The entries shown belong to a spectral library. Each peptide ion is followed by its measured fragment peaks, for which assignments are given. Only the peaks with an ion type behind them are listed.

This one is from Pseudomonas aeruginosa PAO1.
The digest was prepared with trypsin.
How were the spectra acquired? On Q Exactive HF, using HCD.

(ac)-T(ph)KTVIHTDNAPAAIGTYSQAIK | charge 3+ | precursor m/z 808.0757
110.071: 6 immonium H
129.102: 6 y1-H2O
130.086: 24 y1-NH3
136.076: 7 immonium Y
141.102: 7 internal-AP-CO
147.112: 10 y1
169.097: 14 internal-AP
240.134: 15 internal-APA
254.150: 7 b2-H3PO4
352.127: 6 b2
546.325: 8 y5
553.287: 6 b10-H3PO4^2+
566.754: 10 b9^2+
593.262: 6 b10-H2O^2+
602.272: 30 b10^2+
610.337: 36 y12^2+
637.330: 8 b12-H3PO4^2+
650.795: 8 b11^2+
672.850: 11 b13-H3PO4^2+
686.317: 22 b12^2+
709.389: 10 y6
712.829: 6 b13-H2O^2+
713.327: 9 b13-NH3^2+
721.836: 31 b13^2+
778.380: 9 b14^2+
810.437: 16 y7
867.456: 100 y8
879.445: 7 y17^2+
980.541: 34 y9
1036.043: 10 y20^2+
1051.577: 27 y10
1073.485: 7 b20-NH3^2+
1105.563: 9 b10-H3PO4
1122.615: 13 y11
1185.525: 10 b10-H2O
1203.537: 25 b10
1219.666: 36 y12
How sure: 90%
Other contenders: (ac)-TKT(ph)VIHTDNAPAAIGTYSQAIK (prob. 5%)